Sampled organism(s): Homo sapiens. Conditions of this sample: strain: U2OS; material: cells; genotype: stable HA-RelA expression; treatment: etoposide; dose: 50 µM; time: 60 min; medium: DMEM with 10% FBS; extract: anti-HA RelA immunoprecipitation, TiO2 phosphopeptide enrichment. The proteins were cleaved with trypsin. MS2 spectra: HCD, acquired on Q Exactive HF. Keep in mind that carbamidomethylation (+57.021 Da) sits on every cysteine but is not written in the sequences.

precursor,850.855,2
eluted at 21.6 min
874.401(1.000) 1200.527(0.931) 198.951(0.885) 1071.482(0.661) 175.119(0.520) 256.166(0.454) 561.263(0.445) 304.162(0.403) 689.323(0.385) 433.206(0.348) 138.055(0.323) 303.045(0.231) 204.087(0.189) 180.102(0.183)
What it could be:
1) AALM[+15.9949]ES[+79.9663]QGQQQEER | 99%
Explained intensity: 74%; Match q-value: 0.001; Source protein: Nuclear mitotic apparatus protein 1 (NUMA1, Q14980); Organism: Homo sapiens; Precursor neutral mass: 1699.695 Da
Annotated peaks:
| m/z | ion |
|---|---|
| 175.119 | y1 |
| 304.162 | y2 |
| 433.206 | y3 |
| 561.263 | y4 |
| 689.323 | y5 |
| 874.401 | y7 |
| 256.166 | b3 |
| 1071.482 | y9-H3PO4 |
| 1200.527 | y10-H3PO4 |